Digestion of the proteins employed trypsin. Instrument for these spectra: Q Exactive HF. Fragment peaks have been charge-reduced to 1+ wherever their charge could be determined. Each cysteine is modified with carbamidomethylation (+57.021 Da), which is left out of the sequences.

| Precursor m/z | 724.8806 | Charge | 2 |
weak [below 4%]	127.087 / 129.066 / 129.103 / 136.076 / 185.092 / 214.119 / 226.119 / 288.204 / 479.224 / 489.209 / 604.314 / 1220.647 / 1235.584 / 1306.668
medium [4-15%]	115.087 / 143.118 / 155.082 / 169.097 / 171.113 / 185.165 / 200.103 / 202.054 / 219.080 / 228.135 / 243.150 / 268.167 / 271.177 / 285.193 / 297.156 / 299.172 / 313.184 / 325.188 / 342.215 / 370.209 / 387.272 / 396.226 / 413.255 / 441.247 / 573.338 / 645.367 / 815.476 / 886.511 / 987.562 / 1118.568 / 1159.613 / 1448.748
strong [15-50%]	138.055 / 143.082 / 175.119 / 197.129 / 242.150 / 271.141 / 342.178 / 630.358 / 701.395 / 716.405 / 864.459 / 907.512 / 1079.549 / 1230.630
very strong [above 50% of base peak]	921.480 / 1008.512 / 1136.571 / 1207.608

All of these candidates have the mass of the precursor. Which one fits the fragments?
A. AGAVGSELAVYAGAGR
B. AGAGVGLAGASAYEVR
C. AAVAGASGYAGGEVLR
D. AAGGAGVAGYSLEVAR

C: AAVAGASGYAGGEVLR. Matches (b and y ions) = 4 for A, 3 for B, 19 for C and 4 for D.

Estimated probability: 99%
Fragment matches:
  115.087 a2
  129.066 internal AG
  136.076 Y immonium
  143.082 b2
  143.118 internal AV-CO
  171.113 internal AV
  175.119 y1
  200.103 internal AGA
  228.135 internal VAG
  242.150 b3
  271.177 y2-NH3
  285.193 a4
  288.204 y2
  299.172 internal AVAG
  313.184 b4
  342.215 a5
  370.209 b5
  387.272 y3
  441.247 b6
  573.338 y5
  604.314 y13²⁺
  630.358 y6
  701.395 y7
  864.459 y8
  921.480 y9
  1008.512 y10
  1079.549 y11
  1118.568 y12-H2O
  1136.571 y12
  1207.608 y13
  1306.668 y14
  1448.748 precursor